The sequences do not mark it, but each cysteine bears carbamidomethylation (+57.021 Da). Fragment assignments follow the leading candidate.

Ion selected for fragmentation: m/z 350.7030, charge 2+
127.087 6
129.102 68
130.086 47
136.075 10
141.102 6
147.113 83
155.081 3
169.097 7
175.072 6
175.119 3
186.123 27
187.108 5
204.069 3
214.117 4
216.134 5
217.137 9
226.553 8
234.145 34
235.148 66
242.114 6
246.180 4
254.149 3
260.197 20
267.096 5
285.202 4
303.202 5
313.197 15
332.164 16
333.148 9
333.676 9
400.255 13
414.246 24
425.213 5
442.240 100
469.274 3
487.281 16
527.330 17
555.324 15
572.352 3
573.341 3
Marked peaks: 147.113 -> y1 +K; 246.180 -> y2 +V; 303.202 -> y3 +G; 400.255 -> y4 +P; 487.281 -> y5 +S; 214.117 -> b2 +NV; 129.102 -> y1-H2O; 130.086 -> y1-NH3; 469.274 -> y5-H2O; 186.123 -> a2; 242.114 -> internal-SPG; 254.149 -> internal-PGV
Leading candidate: NVSPGVK, probability 99%
Modified residues: none | Chemical formula: C30H53N9O10 | Monoisotopic mass: 699.3915 Da | Bond coverage: 5 of 6 | Measured neutral mass: 699.391 Da

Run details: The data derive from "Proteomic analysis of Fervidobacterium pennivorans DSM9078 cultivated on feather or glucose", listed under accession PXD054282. The sample analysed here came from Fervidobacterium pennivorans DSM 9078. Experimental condition: strain: DSM 9078; genome: CP003260. For digestion, trypsin was used. The spectra were recorded on Orbitrap Exploris 480.